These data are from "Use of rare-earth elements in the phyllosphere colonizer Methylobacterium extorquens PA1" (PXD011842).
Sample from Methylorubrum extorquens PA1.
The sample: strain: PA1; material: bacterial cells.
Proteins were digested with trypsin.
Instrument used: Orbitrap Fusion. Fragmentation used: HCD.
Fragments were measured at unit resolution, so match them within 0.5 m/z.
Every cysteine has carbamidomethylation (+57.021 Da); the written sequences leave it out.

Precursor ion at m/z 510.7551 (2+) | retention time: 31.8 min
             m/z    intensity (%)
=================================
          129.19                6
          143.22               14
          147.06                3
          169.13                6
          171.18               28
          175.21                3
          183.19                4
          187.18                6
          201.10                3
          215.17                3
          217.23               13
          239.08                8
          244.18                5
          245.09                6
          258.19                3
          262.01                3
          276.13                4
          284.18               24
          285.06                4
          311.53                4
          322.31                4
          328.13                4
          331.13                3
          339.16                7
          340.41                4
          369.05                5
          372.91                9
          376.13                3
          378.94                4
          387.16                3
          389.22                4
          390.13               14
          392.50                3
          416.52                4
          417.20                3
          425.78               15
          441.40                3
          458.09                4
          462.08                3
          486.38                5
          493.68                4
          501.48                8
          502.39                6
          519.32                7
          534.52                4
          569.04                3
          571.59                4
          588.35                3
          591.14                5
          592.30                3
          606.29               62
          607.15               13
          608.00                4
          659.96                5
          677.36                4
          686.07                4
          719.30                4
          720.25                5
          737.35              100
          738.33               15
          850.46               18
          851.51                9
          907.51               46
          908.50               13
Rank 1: LGIMSENEK - 0.99
Modifications: none | Molecular formula: C42H73N11O16S | Calculated mass: 1019.4957 Da | Intensity explained: 66% | Bond coverage: 7 of 8 | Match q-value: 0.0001 | Protein's organism: Methylorubrum extorquens | Residues the ladder does not order: E8-K9
Peak assignments:
  129.19 y1-H2O
  143.22 a2
  171.18 b2
  258.19 y2-H2O
  276.13 y2
  284.18 b3
  390.13 y3
  425.78 y7(2+)
  519.32 y4
  588.35 y5-H2O
  606.29 y5
  607.15 y5 isotope
  719.30 y6-H2O
  737.35 y6
  738.33 y6 isotope
  850.46 y7
  851.51 y7 isotope
  907.51 y8
  908.50 y8 isotope